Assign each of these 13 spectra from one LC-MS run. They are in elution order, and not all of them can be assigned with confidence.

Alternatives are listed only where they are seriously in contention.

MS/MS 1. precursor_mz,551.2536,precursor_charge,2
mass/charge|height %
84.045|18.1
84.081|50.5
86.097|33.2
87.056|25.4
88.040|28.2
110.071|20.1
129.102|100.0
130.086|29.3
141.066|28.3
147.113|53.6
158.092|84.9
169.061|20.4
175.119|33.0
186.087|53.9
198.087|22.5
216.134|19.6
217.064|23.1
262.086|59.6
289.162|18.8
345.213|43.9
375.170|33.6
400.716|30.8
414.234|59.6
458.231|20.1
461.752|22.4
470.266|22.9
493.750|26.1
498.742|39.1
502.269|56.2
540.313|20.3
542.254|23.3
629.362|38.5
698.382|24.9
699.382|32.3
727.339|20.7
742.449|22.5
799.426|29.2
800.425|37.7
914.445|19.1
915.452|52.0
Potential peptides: {"M[Oxidation]NLSKS[Phospho]PTK": "very high, 98%"}
Explained peaks:
84.08 → imm. K-NH3
86.10 → imm. L/I
87.06 → imm. N
129.10 → y(1)-H2O
130.09 → y(1)-NH3
147.11 → y(1)
198.09 → b(2)-CH4SO
262.09 → b(2)
345.21 → y(3)
375.17 → b(3)
414.23 → y(4)-H3PO4
502.27 → p-H3PO4++
542.25 → p-H2O++
629.36 → y(6)-H3PO4
727.34 → y(6)
742.45 → y(7)-H3PO4

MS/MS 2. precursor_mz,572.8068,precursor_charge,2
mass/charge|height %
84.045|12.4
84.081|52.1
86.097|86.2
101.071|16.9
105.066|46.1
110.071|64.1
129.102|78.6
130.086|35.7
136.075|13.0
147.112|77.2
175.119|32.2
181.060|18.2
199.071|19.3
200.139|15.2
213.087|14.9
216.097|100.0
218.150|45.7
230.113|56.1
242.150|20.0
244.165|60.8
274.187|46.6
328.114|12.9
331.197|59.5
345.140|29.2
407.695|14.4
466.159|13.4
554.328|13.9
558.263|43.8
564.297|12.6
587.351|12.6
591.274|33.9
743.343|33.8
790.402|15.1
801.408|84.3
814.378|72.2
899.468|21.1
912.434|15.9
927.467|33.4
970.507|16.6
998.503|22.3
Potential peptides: {"RSQAN[Deamidated]GAGALAK": "high, 85%"}
Explained peaks:
84.05 → imm. Q-NH3
84.08 → imm. K-NH3
86.10 → imm. L/I
101.07 → imm. Q
129.10 → y(1)-H2O
130.09 → y(1)-NH3
147.11 → y(1)
200.14 → y(2)-H2O
218.15 → y(2)
242.15 → int(GAL)
407.70 → b(9)++
558.26 → b(5)
564.30 → p-NH3++
587.35 → y(7)
743.34 → b(8)
814.38 → b(9)
899.47 → a(10)
927.47 → b(10)
970.51 → a(11)
998.50 → b(11)

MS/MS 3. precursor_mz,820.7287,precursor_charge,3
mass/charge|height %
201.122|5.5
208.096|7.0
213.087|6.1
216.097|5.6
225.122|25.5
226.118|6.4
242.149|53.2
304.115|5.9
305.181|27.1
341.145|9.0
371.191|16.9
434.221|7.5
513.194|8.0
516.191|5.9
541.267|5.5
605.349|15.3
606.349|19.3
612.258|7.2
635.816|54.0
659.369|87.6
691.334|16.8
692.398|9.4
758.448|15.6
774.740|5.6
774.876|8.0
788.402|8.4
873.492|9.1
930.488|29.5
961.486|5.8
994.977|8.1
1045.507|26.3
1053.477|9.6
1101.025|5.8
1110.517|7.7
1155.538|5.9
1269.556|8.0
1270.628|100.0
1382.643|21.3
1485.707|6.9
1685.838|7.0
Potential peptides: {"LQETSDTSLSQPQN[Deamidated]GDVPKETGK": "very high, 98%"}
Explained peaks:
201.12 → int(SL)
216.10 → int(SQ)
225.12 → b(2)-NH3
226.12 → int(QP)
242.15 → b(2)
304.12 → int(TSD)
305.18 → y(3)
341.15 → int(PQN[Deamidated])
371.19 → b(3)
434.22 → y(4)
513.19 → int(PQN[Deamidated]GD)
541.27 → b(5)-H2O
612.26 → int(PQN[Deamidated]GDV)
635.82 → y(12)++
659.37 → y(6)
691.33 → y(13)-NH3++
758.45 → y(7)
930.49 → y(9)
994.98 → y(19)++
1045.51 → y(10)
1101.03 → y(21)-H2O++
1270.63 → y(12)
1485.71 → y(14)
1685.84 → y(16)

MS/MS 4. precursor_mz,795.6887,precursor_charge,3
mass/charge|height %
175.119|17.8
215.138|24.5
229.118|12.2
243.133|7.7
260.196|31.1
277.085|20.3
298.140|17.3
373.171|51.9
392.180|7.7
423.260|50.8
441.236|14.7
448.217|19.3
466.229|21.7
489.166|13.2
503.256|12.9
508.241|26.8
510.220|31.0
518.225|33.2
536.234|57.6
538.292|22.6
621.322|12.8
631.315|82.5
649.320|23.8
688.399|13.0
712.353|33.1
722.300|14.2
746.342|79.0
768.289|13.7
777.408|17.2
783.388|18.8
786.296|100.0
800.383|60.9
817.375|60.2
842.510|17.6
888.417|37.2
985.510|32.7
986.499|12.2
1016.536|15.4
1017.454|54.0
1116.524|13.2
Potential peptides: {"M[Oxidation]EPDPAEPPSTTVEAAN[Deamidated]GAEQAR": "very high, 99%"}
Explained peaks:
175.12 → y(1)
229.12 → int(VE)
277.09 → b(2)
298.14 → int(PAE)
489.17 → b(4)
503.26 → y(4)
510.22 → int(PDPAE)
631.32 → y(6)
722.30 → b(7)-CH4SO
746.34 → y(7)
768.29 → b(7)-H2O
786.30 → b(7)
800.38 → y(16)++
817.38 → y(8)
888.42 → y(9)
1017.45 → y(10)
1116.52 → y(11)

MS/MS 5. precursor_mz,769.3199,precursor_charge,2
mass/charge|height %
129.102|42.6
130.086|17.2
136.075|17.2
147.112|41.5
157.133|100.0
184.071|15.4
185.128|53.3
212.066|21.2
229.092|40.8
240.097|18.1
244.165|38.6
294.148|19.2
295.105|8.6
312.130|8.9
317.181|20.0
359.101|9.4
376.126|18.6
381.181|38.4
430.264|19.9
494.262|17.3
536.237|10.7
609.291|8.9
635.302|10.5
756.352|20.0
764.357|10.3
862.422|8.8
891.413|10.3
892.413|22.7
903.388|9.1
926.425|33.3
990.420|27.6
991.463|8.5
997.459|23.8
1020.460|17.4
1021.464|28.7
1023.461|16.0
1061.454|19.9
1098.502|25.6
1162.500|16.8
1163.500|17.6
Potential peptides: {"NNM[Oxidation]TASM[Dioxidation]FDLSMK": "moderate, 70%", "NNM[Oxidation]TASMFDLSM[Dioxidation]K": "very low, 20%"}
Same sequence; the site is what is uncertain.
Explained peaks under the best match:
129.10 → y(1)-H2O
130.09 → y(1)-NH3
147.11 → y(1)
212.07 → b(2)-NH3
229.09 → b(2)
312.13 → b(3)-CH4SO
359.10 → b(3)-NH3
376.13 → b(3)
903.39 → y(7)
990.42 → y(8)
1061.45 → y(9)
1162.50 → y(10)
1163.50 → y(10) 13C

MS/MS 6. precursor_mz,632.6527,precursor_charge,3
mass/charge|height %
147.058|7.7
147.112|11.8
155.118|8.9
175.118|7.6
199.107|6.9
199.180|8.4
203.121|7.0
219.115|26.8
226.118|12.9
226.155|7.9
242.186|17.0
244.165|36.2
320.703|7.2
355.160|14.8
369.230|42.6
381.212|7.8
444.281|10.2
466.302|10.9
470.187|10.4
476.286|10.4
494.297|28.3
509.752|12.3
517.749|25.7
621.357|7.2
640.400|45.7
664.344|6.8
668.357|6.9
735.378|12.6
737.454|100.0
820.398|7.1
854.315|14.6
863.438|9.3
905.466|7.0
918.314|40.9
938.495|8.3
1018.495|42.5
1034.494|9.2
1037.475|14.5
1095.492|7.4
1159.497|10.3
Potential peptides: {"LKPQEN[Deamidated]GM[Oxidation]EDPPVSLPK": "high, 85%"}
Explained peaks:
147.11 → y(1)
226.12 → int(PQ)
226.16 → y(2)-H2O
242.19 → b(2)
244.17 → y(2)
320.70 → y(6)++
355.16 → int(PQE)
369.23 → y(7)++
381.21 → int(PPVS)
444.28 → y(4)
470.19 → int(PQEN[Deamidated])
494.30 → int(PPVSL)
640.40 → y(6)
737.45 → y(7)
1095.49 → b(10)-CH4SO
1159.50 → b(10)

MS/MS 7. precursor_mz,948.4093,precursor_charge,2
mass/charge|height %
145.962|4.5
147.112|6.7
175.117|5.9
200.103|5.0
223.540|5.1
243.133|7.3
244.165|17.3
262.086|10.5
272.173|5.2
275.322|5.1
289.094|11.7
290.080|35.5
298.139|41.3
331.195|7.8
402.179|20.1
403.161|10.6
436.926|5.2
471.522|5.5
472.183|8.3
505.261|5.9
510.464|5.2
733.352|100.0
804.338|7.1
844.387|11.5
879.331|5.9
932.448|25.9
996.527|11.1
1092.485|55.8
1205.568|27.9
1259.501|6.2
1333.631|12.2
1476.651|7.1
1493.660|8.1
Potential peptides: no reliable match

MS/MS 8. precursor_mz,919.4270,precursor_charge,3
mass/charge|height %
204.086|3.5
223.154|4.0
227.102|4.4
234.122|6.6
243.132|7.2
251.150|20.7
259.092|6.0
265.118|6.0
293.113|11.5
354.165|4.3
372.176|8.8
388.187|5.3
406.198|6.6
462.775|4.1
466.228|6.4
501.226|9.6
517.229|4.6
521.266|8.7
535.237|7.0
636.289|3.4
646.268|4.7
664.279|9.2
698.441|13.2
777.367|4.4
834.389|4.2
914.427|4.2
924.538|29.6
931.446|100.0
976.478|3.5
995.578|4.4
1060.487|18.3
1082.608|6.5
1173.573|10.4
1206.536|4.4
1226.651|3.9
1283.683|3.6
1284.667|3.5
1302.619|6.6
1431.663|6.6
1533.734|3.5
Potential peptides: unassigned

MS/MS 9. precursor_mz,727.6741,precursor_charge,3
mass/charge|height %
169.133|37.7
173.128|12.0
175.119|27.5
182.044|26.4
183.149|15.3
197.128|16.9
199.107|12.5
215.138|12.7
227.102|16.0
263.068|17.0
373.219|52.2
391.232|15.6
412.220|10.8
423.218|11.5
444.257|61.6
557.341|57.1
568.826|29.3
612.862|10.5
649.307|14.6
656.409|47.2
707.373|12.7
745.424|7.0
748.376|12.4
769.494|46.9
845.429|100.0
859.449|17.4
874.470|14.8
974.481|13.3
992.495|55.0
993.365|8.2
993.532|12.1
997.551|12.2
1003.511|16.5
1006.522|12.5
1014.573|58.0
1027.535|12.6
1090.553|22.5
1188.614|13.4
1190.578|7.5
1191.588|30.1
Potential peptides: {"SLHSC[Propionamide]SFC[Carbamidomethyl]PVFPVNC[Carbamidomethyl]SIR": "very low, 35%"}
Explained peaks:
173.13 → a(2)
175.12 → y(1)
423.22 → y(7)++
649.31 → y(5)
748.38 → y(6)
845.43 → y(7)
974.48 → y(8)-H2O
992.50 → y(8)
1188.61 → y(10)

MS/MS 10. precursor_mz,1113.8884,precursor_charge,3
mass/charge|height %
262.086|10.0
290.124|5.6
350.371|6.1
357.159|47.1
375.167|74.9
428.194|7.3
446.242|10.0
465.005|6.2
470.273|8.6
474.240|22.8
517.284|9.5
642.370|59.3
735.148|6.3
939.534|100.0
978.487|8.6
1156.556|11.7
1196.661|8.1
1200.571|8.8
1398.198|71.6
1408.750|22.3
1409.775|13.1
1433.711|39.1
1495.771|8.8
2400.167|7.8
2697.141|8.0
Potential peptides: {"C[Propionamide]SLVAPVSLSGPSDGSAASSSPDASVPSLPGANKR": "low, 40%"}
Explained peaks:
262.09 → b(2)
357.16 → b(3)-H2O
375.17 → b(3)
446.24 → a(4)
470.27 → y(9)++
474.24 → b(4)
642.37 → y(6)
939.53 → y(9)
978.49 → y(21)++
1156.56 → y(25)++
1196.66 → y(12)
1398.20 → y(30)++
1408.75 → y(14)
1433.71 → y(31)++
1495.77 → y(15)

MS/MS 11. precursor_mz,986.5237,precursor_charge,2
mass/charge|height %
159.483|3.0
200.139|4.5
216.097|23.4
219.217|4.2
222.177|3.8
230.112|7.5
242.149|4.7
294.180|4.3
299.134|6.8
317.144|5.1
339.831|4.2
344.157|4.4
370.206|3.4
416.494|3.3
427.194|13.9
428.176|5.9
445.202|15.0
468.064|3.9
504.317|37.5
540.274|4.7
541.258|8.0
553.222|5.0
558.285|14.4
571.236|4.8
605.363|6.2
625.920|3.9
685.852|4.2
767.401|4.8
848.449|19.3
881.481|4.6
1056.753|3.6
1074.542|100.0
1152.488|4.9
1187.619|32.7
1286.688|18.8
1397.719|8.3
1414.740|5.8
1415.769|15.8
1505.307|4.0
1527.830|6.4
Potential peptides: {"TNTQIQVLPEGGETPIFK": "very high, 99%"}
Explained peaks:
216.10 → b(2)
230.11 → int(TQ)
242.15 → int(QI)
294.18 → y(2)
299.13 → b(3)-H2O
317.14 → b(3)
344.16 → int(NTQ)
370.21 → int(QIQ)
427.19 → b(4)-H2O
428.18 → b(4)-NH3
445.20 → b(4)
504.32 → y(4)
540.27 → b(5)-H2O
541.26 → b(5)-NH3
558.29 → b(5)
571.24 → int(PEGGET)
605.36 → y(5)
767.40 → b(7)-H2O
848.45 → y(8)
1074.54 → y(10)
1187.62 → y(11)
1286.69 → y(12)
1397.72 → y(13)-NH3
1414.74 → y(13)
1527.83 → y(14)

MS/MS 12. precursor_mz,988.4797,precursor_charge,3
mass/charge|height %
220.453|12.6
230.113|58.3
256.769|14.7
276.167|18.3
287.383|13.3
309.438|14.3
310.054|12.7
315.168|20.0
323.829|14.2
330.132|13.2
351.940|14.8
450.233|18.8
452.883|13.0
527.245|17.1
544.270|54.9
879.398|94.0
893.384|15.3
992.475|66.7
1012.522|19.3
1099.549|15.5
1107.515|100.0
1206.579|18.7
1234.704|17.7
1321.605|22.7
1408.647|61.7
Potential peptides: not identified

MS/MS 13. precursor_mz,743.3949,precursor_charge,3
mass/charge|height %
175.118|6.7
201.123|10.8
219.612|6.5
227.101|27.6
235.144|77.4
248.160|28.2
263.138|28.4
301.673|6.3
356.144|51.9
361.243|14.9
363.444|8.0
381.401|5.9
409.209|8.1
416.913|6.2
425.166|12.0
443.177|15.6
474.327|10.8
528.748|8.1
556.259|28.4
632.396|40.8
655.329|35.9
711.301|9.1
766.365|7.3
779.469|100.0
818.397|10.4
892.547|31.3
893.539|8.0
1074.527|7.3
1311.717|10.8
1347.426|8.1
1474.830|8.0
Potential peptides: {"VYPEESLVSGSSTLFSALLTK": "high, 90%"}
Explained peaks:
201.12 → int(SL)
227.10 → int(PE)
235.14 → a(2)
248.16 → y(2)
263.14 → b(2)
356.14 → int(PEE)
361.24 → y(3)
443.18 → int(PEES)
474.33 → y(4)
556.26 → int(PEESL)
632.40 → y(6)
655.33 → int(PEESLV)
779.47 → y(7)
818.40 → b(7)
892.55 → y(8)
1311.72 → y(13)

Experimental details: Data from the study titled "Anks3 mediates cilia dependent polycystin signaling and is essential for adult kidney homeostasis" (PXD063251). The origin of the sample is Mus musculus. Sample conditions: strain: Pkd1 flox/flox; Pax8rtTA; TetOCre; material: primary kidney cell culture; extract: anti-Anks3 immunoprecipitate, 75 kDa gel band. Proteins were subjected to digestion with trypsin. Acquisition was done on Q Exactive Plus.